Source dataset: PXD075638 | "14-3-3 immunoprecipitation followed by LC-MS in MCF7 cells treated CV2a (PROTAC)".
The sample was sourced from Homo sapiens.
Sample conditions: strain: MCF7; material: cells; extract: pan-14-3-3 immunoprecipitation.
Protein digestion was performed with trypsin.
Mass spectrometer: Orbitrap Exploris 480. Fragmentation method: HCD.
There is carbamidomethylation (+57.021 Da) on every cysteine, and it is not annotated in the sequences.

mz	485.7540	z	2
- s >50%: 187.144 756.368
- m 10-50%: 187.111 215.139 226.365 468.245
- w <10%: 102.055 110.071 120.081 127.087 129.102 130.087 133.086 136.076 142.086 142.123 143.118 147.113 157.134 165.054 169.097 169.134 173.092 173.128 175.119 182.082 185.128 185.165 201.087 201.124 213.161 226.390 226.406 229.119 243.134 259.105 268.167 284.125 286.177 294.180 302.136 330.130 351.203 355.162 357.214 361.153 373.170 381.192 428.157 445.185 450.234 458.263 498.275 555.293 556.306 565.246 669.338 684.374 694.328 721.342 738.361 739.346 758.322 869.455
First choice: TISNGFGFK (prob. 99%)
PTMs: none
Bond coverage: 8 of 8
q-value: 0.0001
From protein: RAF proto-oncogene serine/threonine-protein kinase (RAF1, P04049)
Position in protein: 10-18
Taxon: Homo sapiens
Measured neutral mass: 969.493 Da
Order not shown by the fragments: none
Matched peaks:
120.08  immonium F
129.10  y1-H2O
130.09  y1-NH3
147.11  y1
173.13  internal IS-CO
187.14  a2
201.12  internal IS
215.14  b2
259.11  internal SNG
294.18  y2
351.20  y3
498.28  y4
555.29  y5
669.34  y6
738.36  y7-H2O
739.35  y7-NH3
756.37  y7
869.46  y8